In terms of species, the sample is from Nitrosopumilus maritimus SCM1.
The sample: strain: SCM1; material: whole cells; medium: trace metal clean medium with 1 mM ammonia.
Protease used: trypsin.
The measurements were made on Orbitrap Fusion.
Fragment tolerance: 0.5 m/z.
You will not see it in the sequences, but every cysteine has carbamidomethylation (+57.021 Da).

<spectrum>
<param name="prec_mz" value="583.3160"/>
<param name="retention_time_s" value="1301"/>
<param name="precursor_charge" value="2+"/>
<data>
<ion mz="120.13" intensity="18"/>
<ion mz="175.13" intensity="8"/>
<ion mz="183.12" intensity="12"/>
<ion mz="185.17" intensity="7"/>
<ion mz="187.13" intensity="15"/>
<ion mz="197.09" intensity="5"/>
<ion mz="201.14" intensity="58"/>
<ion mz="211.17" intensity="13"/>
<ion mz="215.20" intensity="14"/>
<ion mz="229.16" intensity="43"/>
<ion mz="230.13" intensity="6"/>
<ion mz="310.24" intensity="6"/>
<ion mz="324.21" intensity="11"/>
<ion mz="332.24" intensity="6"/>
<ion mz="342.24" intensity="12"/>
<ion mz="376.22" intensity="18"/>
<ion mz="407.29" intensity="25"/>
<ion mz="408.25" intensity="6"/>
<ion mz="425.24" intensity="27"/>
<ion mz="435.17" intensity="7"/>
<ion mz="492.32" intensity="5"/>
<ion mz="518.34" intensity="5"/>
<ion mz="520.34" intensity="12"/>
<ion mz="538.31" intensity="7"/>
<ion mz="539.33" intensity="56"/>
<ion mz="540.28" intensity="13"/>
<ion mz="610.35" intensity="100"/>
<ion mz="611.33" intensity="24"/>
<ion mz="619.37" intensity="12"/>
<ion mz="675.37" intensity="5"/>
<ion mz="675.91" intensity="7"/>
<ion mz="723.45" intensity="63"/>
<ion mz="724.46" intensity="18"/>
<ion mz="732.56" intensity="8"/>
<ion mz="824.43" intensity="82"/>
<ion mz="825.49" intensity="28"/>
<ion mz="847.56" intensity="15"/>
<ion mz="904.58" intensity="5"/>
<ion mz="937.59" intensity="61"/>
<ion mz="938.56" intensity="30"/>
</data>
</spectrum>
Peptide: EVLTLAYSNR
Confidence: 99%
Chemical formula: C51H84N14O17
Theoretical neutral mass: 1164.6139 Da
Intensity explained: 77%
Bond coverage: 7 of 9
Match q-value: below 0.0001
Protein match: Phosphoribosyl-AMP cyclohydrolase (hisI, A9A5W9)
Location: 28-37
Taxon: Nitrosopumilus maritimus
Observed mass: 1164.617 Da
Matched peaks: {"610.35": "y5", "824.43": "y7", "723.45": "y6", "937.59": "y8", "201.14": "a2", "539.33": "y4", "229.16": "b2", "938.56": "y8 iso1", "825.49": "y7 iso1", "425.24": "b4-H2O", "611.33": "y5 iso1", "724.46": "y6 iso1", "376.22": "y3", "211.17": "b2-H2O", "540.28": "y4 iso1", "342.24": "b3", "324.21": "b3-H2O", "175.13": "y1", "538.31": "b5-H2O"}